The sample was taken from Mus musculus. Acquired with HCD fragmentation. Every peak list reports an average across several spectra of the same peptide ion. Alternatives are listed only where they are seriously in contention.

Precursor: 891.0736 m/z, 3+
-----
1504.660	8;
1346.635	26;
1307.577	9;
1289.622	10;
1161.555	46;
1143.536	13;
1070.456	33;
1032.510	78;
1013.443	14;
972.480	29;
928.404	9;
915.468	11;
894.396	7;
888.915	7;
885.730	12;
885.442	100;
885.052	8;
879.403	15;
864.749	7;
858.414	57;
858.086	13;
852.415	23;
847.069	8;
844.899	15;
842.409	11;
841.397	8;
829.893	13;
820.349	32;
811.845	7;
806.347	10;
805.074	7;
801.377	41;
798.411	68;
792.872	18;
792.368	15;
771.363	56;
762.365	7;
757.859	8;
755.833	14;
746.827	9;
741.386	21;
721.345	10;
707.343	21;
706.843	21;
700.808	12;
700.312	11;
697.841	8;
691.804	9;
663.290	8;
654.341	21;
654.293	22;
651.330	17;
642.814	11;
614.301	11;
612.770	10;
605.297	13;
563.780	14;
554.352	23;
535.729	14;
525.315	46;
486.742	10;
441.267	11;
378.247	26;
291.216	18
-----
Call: (itraq4)-RAS(ph)LSC(cam)GGGPGTGQEFSGSEFSK(itraq4) - moderate or (itraq4)-RASLS(ph)C(cam)GGGPGTGQEFSGSEFSK(itraq4) - very weak
Ions assigned, taking the likeliest candidate:
mz,ion
291.216,y1
378.247,y2
441.267,b3-H3PO4
486.742,b9-H3PO4^2
525.315,y3
535.729,b9^2
554.352,b4-H3PO4
563.780,b11-H3PO4^2
612.770,b11^2
614.301,b12-H3PO4^2
642.814,b13-H3PO4^2
654.293,b12-H2O^2
663.290,b12^2
691.804,b13^2
706.843,b14-H3PO4^2
707.343,b14-H3PO4^2+i
721.345,b5-H2O
741.386,y5
746.827,b14-H2O^2
755.833,b14^2
771.363,b15-H3PO4^2
792.368,y14-H2O^2
792.872,y14-NH3^2
798.411,y6
801.377,y14^2
811.845,b15-NH3^2
820.349,b15^2
829.893,y15^2
844.899,b16-H3PO4^2
858.414,y16^2
885.442,y7
915.468,b8-H3PO4
928.404,b17-H2O^2
972.480,b9-H3PO4
1013.443,b8
1032.510,y8
1070.456,b9
1143.536,y9-H2O
1161.555,y9
1289.622,y10
1307.577,b12-H2O
1346.635,y11